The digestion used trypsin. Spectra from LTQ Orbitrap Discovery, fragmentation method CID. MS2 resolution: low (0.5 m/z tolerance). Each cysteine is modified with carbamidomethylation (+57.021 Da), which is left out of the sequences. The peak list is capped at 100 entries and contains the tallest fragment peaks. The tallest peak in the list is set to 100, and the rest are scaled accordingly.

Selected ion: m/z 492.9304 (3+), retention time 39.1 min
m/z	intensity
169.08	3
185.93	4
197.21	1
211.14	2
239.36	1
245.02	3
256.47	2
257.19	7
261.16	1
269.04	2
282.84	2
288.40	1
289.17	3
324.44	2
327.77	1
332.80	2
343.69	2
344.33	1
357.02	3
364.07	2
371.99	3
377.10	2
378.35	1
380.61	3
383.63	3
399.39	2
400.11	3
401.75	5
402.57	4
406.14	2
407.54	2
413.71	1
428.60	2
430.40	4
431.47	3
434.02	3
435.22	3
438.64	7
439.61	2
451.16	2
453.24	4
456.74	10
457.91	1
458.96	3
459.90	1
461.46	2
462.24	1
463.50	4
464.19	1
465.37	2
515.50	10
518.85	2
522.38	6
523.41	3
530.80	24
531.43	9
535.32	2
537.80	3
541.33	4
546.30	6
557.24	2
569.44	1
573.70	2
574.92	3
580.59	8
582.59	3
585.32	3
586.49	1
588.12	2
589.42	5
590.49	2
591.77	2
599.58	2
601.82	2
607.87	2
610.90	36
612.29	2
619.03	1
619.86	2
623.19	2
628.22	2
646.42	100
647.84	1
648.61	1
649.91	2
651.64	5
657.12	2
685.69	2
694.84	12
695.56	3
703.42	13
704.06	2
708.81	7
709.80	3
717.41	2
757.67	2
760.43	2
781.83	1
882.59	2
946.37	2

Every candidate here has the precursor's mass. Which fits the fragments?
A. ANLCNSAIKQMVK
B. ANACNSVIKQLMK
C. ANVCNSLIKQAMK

B: ANACNSVIKQLMK. b and y ions that find a matching peak: 8 for A, 15 for B and 5 for C.

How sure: 0.99
Labelled peaks: b2 = 185.93, b3 = 257.19, b4-NH3 = 400.11, y7^2+ = 430.40, y9^2+ = 530.80, y10^2+ = 610.90, y11^2+ = 646.42, y12-NH3^2+ or y12-H2O^2+ = 694.84, y12^2+ = 703.42, y6 = 760.43